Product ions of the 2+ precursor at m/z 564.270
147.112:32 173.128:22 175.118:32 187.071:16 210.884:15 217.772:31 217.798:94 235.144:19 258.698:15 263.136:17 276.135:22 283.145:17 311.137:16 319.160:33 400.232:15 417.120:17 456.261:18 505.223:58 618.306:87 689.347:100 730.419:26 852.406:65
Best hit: AGFYALGEGDK 99%
Molecular formula: C51H74N12O17; Share of listed intensity explained: 58%; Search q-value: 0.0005; Protein match: E3 ubiquitin-protein ligase XIAP (XIAP, P98170); Protein positions: 287-297; Taxon: Homo sapiens
Fragment assignments: y1 (147.112), y3 (319.160), y5 (505.223), y6 (618.306), y7 (689.347), y8 (852.406), b3 (276.135), int GE (187.071), int FY-CO (283.145), int FY (311.137)

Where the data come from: Organism: Homo sapiens. The sample: material: cells; extract: streptavidin pull-down of biotinylated proteins. The protease here was trypsin. Which instrument? Q Exactive HF. The software merged each recognised isotope cluster into one peak at charge 1.